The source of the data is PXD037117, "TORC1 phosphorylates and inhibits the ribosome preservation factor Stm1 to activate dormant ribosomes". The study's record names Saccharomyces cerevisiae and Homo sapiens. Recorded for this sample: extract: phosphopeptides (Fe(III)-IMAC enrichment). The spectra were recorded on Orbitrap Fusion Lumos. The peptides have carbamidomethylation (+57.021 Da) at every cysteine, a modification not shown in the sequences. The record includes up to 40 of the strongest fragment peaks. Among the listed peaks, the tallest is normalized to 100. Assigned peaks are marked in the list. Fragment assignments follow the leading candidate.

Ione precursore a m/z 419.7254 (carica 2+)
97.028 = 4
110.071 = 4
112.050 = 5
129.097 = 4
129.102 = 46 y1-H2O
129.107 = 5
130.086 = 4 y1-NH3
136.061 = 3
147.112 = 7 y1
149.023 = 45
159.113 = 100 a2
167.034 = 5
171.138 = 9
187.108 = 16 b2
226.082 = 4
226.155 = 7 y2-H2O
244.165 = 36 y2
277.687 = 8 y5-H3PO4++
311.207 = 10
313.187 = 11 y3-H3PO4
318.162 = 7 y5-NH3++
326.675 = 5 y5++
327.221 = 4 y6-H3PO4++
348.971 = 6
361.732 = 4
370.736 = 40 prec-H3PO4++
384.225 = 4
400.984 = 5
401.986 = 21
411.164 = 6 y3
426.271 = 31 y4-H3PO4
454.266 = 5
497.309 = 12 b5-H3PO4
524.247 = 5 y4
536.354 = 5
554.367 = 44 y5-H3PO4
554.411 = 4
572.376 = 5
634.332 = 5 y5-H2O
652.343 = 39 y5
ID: SVKLS[+79.9663]PK, probability 99%
Modifications: phosphorylation on S5 | Chemical formula: C34H64N9O13P | Precursor error: +0.2 ppm | Explained intensity: 74% | Backbone bonds with an ion: 5 of 6 | Precursor neutral mass: 837.436 Da | Residues the ladder does not order: S1-V2